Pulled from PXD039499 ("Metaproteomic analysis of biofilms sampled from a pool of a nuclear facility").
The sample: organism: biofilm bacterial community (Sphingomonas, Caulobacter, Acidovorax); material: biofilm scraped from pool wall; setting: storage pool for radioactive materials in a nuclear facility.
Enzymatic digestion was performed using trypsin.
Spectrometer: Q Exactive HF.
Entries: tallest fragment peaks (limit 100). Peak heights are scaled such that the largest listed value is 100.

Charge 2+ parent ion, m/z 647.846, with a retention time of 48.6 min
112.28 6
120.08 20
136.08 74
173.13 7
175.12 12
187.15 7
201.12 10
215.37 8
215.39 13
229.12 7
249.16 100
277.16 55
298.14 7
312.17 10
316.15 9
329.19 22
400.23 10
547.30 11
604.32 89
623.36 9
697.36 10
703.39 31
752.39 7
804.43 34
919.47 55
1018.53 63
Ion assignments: 175.12 (y1), 329.19 (y3), 400.23 (y4), 547.30 (y5), 604.32 (y6), 703.39 (y7), 804.43 (y8), 1018.53 (y10), 277.16 (b2), 312.17 (y3-NH3), 249.16 (a2), 173.13 (int TV-CO), 201.12 (int TV), 298.14 (int VDT-H2O), 316.15 (int VDT), 120.08 (immonium F), 136.08 (immonium Y)
Rank 1: YLVDTVGFAPGR (0.99)
Modifications: none
Elemental formula: C60H91N15O17
Calculated monoisotopic mass: 1293.6717 Da
Cleavages seen: 8 of 11
Measured neutral mass: 1293.677 Da